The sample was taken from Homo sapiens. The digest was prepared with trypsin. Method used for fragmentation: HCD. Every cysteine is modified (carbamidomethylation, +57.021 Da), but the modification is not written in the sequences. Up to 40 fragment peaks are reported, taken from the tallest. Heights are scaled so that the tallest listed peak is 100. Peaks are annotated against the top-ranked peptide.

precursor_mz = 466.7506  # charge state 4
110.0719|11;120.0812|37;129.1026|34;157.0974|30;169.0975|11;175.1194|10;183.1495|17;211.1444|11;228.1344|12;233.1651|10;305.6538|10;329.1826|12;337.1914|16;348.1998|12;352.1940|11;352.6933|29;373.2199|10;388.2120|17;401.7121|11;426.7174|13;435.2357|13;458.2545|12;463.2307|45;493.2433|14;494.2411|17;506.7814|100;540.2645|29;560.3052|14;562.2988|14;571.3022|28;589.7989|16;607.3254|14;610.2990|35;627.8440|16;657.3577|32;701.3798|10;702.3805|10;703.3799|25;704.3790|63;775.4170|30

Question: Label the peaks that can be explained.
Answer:
175.12 → y1
373.22 → y3
337.19 → y6^2+
401.71 → y7^2+
458.25 → y8^2+
506.78 → y9^2+
571.30 → y10^2+
627.84 → y11^2+
701.38 → y12^2+
463.23 → b4
610.30 → b5
305.65 → b5^2+
426.72 → b7^2+
562.30 → y10-18^2+
435.24 → a4
183.15 → int(PL-28)
211.14 → int(PL)
110.07 → Imm-H
120.08 → Imm-F

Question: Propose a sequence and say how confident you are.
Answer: PDIHFLEPLESGRPTR (0.99)

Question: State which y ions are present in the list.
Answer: y1, y3, y6, y7, y8, y9, y10, y11 and y12.

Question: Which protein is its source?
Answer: Sialic acid-binding Ig-like lectin 5 (SIGLEC5, O15389), residues 146 to 161 (not unique: other genes encoding it, 1).

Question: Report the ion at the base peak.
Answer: m/z 506.7814, ion y9^2+, the last 9 residues (PLESGRPTR), charge 2+.

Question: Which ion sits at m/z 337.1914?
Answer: Assignment for m/z 337.1914: y6^2+, i.e. the last 6 residues (SGRPTR), charge 2+.